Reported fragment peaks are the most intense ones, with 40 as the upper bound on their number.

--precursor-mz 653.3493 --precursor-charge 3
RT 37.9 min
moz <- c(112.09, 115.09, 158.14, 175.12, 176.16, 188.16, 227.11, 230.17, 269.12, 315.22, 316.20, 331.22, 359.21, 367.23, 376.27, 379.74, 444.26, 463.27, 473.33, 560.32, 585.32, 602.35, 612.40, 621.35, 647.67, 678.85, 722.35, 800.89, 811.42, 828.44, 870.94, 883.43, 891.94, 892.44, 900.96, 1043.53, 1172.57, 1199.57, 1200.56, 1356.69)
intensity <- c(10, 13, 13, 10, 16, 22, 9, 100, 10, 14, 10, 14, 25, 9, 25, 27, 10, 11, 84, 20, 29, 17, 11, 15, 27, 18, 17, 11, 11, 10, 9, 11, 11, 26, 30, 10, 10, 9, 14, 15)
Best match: (tmt)-ESRPENEEERPK(tmt)
Match confidence: very strong
Alternatives: none
PTMs: a TMT 6/10/11-plex tag on the N-terminus and a TMT 6/10/11-plex tag on K12 | Formula: C76[13C]8H138N22[15N]2O29 | Mass error: -0.5 ppm | Bond coverage: 8 of 11 | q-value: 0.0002 | Protein: Protein XRP2 (RP2, O75695) | Protein's organism: Homo sapiens | Order not shown by the fragments: S2-R3, P4-E5, N6-E7
Peak assignments: 376.27 y1; 473.33 y2; 315.22 y3²⁺; 379.74 y4²⁺; 444.26 y5²⁺; 1356.69 y9; 678.85 y9²⁺; 359.21 b1; 602.35 b3; 828.44 b5; 1200.56 b8; 612.40 y3-NH3; 585.32 b3-NH3; 811.42 b5-NH3; 331.22 a1; 1172.57 a8; 647.67 precursor-NH3³⁺; 112.09 immonium R-NH3; 230.17 whole tag

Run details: The sample derives from Homo sapiens. The sample: strain: KKU-213; material: biliary tract cancer cells; extract: whole proteome. Digestion of the proteins employed trypsin. Mass spectrometer used: Q Exactive.